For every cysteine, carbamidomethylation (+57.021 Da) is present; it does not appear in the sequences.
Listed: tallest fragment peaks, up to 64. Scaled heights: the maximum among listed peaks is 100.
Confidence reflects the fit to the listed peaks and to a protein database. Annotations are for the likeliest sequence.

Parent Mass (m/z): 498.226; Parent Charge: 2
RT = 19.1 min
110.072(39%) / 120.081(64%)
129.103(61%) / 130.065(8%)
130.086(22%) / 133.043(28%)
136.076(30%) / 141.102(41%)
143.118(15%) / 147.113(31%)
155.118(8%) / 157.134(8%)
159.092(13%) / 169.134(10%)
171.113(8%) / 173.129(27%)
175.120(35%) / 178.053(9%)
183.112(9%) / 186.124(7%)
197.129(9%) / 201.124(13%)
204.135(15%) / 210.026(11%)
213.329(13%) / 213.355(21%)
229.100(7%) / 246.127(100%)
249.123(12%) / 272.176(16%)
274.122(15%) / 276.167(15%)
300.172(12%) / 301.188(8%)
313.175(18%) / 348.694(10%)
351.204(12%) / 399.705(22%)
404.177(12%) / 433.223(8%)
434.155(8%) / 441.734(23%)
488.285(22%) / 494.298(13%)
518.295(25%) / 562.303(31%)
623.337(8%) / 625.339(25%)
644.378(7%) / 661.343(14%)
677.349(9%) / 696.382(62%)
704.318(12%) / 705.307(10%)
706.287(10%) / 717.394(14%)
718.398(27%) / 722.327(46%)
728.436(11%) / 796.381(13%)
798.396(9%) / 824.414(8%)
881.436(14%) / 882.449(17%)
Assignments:
- y1, 147.113
- y3, 351.204
- y5, 562.303
- y6, 722.327
- b2, 274.122
- b3, 434.155
- y1-H2O, 129.103
- y1-NH3, 130.086
- y6-NH3, 705.307
- a1, 133.043
- a2, 246.127
- F immonium, 120.081
First choice: CICPNGFK
P(correct): 0.95
Formula: C42H66N12O12S2; Intensity explained: 34%; Backbone bonds with an ion: 4 of 7; Taxon: Danio rerio; Neutral mass: 994.437 Da

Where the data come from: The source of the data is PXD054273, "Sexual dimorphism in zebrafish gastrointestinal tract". The sample was sourced from Danio rerio. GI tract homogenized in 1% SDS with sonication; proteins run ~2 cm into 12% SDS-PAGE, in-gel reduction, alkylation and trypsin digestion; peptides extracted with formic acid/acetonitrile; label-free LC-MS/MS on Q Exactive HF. Digest: trypsin. Instrument: Q Exactive HF, HCD.